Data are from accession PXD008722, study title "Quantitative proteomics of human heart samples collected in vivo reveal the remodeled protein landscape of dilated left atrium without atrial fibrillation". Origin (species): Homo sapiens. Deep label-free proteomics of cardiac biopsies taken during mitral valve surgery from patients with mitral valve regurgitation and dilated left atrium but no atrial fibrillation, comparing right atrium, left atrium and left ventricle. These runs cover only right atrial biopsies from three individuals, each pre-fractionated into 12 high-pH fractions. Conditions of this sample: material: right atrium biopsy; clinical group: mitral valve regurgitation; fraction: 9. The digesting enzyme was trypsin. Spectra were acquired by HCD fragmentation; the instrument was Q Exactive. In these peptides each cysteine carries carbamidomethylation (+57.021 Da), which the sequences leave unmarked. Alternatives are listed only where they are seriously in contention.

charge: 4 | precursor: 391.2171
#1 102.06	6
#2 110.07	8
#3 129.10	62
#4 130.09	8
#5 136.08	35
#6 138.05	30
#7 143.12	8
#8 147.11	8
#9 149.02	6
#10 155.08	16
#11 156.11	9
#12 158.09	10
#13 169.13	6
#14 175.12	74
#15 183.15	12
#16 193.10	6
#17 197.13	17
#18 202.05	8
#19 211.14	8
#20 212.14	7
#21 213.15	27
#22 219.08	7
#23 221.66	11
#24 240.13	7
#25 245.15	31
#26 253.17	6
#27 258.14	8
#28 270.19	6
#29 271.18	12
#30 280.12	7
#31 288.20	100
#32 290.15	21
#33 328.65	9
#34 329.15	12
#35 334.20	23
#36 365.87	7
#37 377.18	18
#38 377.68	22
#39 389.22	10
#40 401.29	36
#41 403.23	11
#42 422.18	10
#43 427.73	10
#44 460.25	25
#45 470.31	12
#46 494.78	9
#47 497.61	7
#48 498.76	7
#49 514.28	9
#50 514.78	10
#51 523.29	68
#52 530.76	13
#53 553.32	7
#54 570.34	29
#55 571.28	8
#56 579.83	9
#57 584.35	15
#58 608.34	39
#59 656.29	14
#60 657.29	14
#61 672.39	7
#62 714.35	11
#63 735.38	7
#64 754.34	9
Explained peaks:
- y1, 175.12
- y2, 288.20
- y3, 401.29
- y8 2+, 494.78
- y9 2+, 523.29
- y10 2+, 579.83
- y11 2+, 608.34
- y12 2+, 672.39
- y13 3+, 497.61
- b2, 219.08
- b10 2+, 530.76
- y1-NH3, 158.09
- y2-H2O, 270.19
- y2-NH3, 271.18
- y9-H2O 2+, 514.28
- y9-NH3 2+, 514.78
- b2-CH4SO, 155.08
Proposed peptide: AM[Oxidation]KGLGTRDNTLIR
Certainty: near certain
Mods: oxidation on M2; Calculated monoisotopic mass: 1560.8406 Da; Precursor error: -0.8 ppm; Explained intensity: 40%; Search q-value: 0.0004; Protein: Annexin A6 (ANXA6, P08133); Location: 263-276; Organism: Homo sapiens; Neutral mass: 1560.839 Da; Order not shown by the fragments: T7-N10